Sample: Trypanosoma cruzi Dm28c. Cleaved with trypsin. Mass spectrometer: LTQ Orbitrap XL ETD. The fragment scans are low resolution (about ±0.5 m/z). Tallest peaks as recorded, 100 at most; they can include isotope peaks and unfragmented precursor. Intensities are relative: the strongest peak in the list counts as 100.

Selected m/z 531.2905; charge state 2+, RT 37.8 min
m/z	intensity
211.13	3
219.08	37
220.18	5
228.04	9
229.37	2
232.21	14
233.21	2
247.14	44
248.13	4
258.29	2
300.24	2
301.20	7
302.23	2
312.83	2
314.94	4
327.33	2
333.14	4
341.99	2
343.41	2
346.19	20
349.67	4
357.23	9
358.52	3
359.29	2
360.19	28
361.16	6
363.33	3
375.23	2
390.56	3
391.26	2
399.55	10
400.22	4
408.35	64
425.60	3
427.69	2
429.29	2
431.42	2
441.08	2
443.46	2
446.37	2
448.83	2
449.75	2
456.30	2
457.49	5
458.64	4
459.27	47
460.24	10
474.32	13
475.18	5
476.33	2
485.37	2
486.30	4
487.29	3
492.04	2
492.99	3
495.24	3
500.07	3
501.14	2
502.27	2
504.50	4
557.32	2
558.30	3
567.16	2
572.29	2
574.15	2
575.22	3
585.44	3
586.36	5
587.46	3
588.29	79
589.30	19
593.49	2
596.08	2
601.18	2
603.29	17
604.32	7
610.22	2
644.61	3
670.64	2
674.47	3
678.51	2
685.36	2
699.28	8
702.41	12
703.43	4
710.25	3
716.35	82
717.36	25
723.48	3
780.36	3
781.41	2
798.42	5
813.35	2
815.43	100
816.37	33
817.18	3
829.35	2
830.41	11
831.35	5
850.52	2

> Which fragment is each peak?
232.21 is y2, 360.19 is y3, 459.27 is y4, 588.29 is y5, 716.35 is y6, 815.43 is y7, 408.35 is y7²⁺, 247.14 is b2, 346.19 is b3, 474.32 is b4, 603.29 is b5, 702.41 is b6, 830.41 is b7, 798.42 is y7-NH3, 586.36 is b5-NH3, 219.08 is a2, 361.16 is y3 M+1, 460.24 is y4 M+1, 475.18 is b4 M+1, 589.30 is y5 M+1, 604.32 is b5 M+1, 703.43 is b6 M+1, 717.36 is y6 M+1, 816.37 is y7 M+1, 831.35 is b7 M+1

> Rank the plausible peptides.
{"FVVQEVQGR": "firm"}

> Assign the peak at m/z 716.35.
m/z 716.35 corresponds to y6, i.e. the last 6 residues (QEVQGR), charge 1+.

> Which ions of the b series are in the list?
b2, b3, b4, b5, b6 and b7.